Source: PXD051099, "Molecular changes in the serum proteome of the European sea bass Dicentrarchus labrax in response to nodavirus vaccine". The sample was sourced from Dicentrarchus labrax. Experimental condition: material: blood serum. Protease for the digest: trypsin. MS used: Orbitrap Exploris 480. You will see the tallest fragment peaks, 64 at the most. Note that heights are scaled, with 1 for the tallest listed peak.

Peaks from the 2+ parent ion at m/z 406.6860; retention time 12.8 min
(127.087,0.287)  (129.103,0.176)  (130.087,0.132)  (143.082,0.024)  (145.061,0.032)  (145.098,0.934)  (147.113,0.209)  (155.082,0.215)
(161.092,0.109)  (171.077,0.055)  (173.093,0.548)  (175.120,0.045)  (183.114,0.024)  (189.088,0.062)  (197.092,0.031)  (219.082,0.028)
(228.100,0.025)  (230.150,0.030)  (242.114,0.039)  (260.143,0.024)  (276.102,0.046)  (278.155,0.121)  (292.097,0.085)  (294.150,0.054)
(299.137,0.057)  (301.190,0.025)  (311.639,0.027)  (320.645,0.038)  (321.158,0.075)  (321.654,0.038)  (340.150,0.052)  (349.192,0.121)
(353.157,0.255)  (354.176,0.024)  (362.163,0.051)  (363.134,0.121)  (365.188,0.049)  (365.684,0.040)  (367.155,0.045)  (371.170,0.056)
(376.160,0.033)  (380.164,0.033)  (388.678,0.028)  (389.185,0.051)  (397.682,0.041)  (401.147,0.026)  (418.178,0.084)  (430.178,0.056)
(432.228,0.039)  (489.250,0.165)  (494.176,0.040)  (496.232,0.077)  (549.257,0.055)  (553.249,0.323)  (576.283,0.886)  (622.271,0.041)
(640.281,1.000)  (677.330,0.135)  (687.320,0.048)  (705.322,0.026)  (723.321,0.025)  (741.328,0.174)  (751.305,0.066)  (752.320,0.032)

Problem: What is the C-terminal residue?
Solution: Lysine, written K.

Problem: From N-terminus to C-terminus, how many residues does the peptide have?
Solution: Residues: 8.

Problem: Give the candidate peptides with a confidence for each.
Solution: ATSGM[+15.9949]AMK
Posterior probability: 0.85
Alternative assignments: ATSGMAM[+15.9949]K (0.15)
The peaks do not settle the modification site.

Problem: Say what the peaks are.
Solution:
m/z 129.103: y1-18
m/z 130.087: y1-17
m/z 145.061: internal SG
m/z 145.098: a2
m/z 147.113: y1
m/z 155.082: b2-18
m/z 161.092: internal TS-28
m/z 171.077: internal TS-18
m/z 173.093: b2
m/z 189.088: internal TS
m/z 219.082: internal M[+15.9949]A
m/z 242.114: b3-18
m/z 260.143: y2-18
m/z 276.102: internal GM[+15.9949]A
m/z 278.155: y2
m/z 292.097: internal SGM[+15.9949]
m/z 299.137: b4-18
m/z 311.639: y6-18^2
m/z 320.645: y6^2
m/z 349.192: y3
m/z 362.163: y7-18^2
m/z 363.134: internal SGM[+15.9949]A
m/z 371.170: y7^2
m/z 397.682: prec-18^2
m/z 432.228: y4-64
m/z 489.250: y5-64
m/z 496.232: y4
m/z 553.249: y5
m/z 576.283: y6-64
m/z 622.271: y6-18
m/z 640.281: y6
m/z 677.330: y7-64
m/z 723.321: y7-18
m/z 741.328: y7

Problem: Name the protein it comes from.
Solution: Cystatin fetuin-B-type domain-containing protein (A0A8P4G3X5), residues 192 to 199.

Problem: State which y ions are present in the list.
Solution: y1, y2, y3, y4, y5, y6 and y7.

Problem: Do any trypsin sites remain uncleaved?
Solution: No missed cleavages.

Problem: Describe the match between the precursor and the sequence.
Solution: Using the theoretical m/z of 406.6857, one obtains an error of +0.8 ppm.